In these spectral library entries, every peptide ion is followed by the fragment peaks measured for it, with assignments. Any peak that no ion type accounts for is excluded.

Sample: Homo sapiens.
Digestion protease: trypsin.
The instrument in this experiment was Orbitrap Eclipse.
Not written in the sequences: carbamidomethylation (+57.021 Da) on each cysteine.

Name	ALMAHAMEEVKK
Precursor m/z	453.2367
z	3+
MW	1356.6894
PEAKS
157.13 ... 100 a2
587.29 ... 72 y10(2+)
486.25 ... 64 y8(2+)
129.10 ... 61 y1-18
834.44 ... 47 y7
147.11 ... 39 y1
340.14 ... 34 internal MAH
763.40 ... 31 y6
521.77 ... 27 y9(2+)
185.13 ... 26 b2
110.07 ... 26 immonium H
275.21 ... 22 y2
374.28 ... 15 y3
104.05 ... 15 immonium M
411.18 ... 14 internal MAHA
209.10 ... 14 internal AH
643.84 ... 13 y11(2+)
632.36 ... 13 y5
130.09 ... 13 y1-17
181.11 ... 8 internal AH-28
$$$$
Reliability: 99%

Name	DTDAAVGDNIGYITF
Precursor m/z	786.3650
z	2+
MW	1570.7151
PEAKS
267.13 ... 100 y2
120.08 ... 59 immonium F
474.18 ... 55 b5
403.14 ... 39 b4
166.09 ... 36 y1
332.11 ... 27 b3
136.08 ... 25 immonium Y
573.25 ... 23 b6
1029.45 ... 22 b11
215.14 ... 22 internal IT
972.43 ... 17 b10
187.14 ... 13 internal IT-28
456.17 ... 12 b5-18
249.12 ... 11 y2-18
$$$$
Reliability: 99%

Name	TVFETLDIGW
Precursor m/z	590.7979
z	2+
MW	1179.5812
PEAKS
262.12 ... 100 y2
205.10 ... 87 y1
120.08 ... 53 immonium F
173.13 ... 50 a2
86.10 ... 37 immonium L/I
806.40 ... 24 b7
201.12 ... 24 b2
159.09 ... 19 immonium W
378.17 ... 17 internal FET
244.11 ... 16 y2-18
330.17 ... 16 internal TLD
477.24 ... 15 b4
459.21 ... 14 internal ETLD
673.35 ... 14 b6-18
560.27 ... 12 b5-18
$$$$
Reliability: 99%

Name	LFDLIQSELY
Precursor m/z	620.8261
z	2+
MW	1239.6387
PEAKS
182.08 ... 100 y1
376.19 ... 70 b3
136.08 ... 57 immonium Y
295.17 ... 47 y2
489.27 ... 41 b4
86.10 ... 40 immonium L/I
342.20 ... 25 internal DLI
120.08 ... 23 immonium F
217.08 ... 22 internal SE
800.42 ... 19 b7-17
261.16 ... 18 b2
229.12 ... 16 internal DL
201.12 ... 16 internal DL-28
602.36 ... 15 b5
199.18 ... 14 internal LI-28
461.28 ... 14 a4
233.16 ... 14 a2
227.18 ... 14 internal LI
327.13 ... 13 internal QSE-18
263.11 ... 13 internal FD
199.07 ... 12 internal SE-18
345.14 ... 12 internal QSE
$$$$
Reliability: 99%